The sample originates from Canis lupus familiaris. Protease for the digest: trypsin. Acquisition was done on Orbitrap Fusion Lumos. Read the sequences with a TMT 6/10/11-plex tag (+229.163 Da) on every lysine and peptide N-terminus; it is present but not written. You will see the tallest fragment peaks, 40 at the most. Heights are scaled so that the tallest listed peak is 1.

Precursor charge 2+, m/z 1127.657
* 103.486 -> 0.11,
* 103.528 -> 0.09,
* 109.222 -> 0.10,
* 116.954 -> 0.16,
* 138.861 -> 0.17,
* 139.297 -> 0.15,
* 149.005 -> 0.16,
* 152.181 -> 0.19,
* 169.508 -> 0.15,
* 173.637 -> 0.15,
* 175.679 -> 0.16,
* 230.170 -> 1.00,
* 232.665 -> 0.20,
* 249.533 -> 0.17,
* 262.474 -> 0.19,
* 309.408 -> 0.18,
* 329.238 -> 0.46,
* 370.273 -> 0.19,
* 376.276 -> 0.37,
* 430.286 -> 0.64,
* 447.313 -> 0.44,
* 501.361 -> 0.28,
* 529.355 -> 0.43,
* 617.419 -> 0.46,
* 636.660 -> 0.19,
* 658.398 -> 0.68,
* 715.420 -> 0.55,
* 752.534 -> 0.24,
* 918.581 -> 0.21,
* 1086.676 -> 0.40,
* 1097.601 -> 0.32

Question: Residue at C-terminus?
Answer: It is lysine (K).

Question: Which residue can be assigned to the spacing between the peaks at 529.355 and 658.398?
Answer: The match is glutamate (E): gap 129.043, residue mass 129.043.

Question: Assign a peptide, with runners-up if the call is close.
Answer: VTVEGPPSTAPATSIGLAK, confident

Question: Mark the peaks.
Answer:
| m/z | ion |
|---|---|
| 230.17 | whole tag |
| 329.24 | b1+ |
| 376.28 | y1+ |
| 430.29 | b2+ |
| 447.31 | y2+ |
| 501.36 | a3+ |
| 529.36 | b3+ |
| 617.42 | y4+ |
| 658.40 | b4+ |
| 715.42 | b5+ |
| 918.58 | y7+ |
| 1086.68 | y9+ |
| 1097.60 | b9+ |

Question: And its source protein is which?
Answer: Coiled-coil and C2 domain-containing protein 1A (A0A8C0TBK8), residues 226 to 244; it is shared, with other genes numbering 2.

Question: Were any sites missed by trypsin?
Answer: The peptide contains none.

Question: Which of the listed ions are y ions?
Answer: y1, y2, y4, y7 and y9.